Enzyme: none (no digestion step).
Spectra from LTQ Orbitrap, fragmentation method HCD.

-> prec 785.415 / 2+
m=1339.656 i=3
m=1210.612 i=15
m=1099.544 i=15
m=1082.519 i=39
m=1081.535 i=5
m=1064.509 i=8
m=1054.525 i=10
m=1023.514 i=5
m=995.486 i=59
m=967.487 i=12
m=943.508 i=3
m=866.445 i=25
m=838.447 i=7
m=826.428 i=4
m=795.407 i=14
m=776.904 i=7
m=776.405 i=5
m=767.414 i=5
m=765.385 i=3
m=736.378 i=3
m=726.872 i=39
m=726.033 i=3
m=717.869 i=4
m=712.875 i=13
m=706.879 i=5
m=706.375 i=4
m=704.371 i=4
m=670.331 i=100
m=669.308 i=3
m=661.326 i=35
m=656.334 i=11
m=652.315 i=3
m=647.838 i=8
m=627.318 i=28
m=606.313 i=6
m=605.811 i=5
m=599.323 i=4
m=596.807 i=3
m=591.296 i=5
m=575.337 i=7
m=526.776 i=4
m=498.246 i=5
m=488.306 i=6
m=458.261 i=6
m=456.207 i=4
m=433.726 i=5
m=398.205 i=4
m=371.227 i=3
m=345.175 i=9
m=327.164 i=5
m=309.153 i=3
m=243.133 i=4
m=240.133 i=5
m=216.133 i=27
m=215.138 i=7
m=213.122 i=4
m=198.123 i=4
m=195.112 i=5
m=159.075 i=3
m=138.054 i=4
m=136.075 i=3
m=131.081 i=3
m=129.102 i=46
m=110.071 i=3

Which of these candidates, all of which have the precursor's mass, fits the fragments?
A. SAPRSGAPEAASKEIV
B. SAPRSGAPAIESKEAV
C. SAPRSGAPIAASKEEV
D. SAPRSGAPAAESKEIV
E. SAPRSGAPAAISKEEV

Best fit: D
Totals of matched b and y ions: 14 for A, 7 for B, 6 for C, 18 for D and 11 for E.

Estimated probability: 0.99
Peak identities:
y4 488.31
y5 575.34
y9 943.51
y14++ 706.38
b2 159.08
b7 627.32
b9 795.41
b9++ 398.21
b10 866.45
b10++ 433.73
b11 995.49
b11++ 498.25
b12 1082.52
b13 1210.61
b13++ 605.81
b14 1339.66
b14++ 670.33
b15++ 726.87
b12-H2O 1064.51
b13-H2O++ 596.81
b14-H2O++ 661.33
b15-H2O++ 717.87
a2 131.08
a7 599.32
a9 767.41
a10 838.45
a11 967.49
a12 1054.53
prec-H2O++ 776.41
prec-NH3++ 776.90
internal-SK-H2O 198.12
internal-EI-CO 215.14
internal-SK 216.13
internal-APA 240.13
internal-EI 243.13
internal-ESK-H2O 327.16
internal-ESK 345.18
internal-KEI 371.23
internal-PAAES 456.21
internal-SKEI 458.26
b13++ iso1 606.31
y14++ iso1 706.88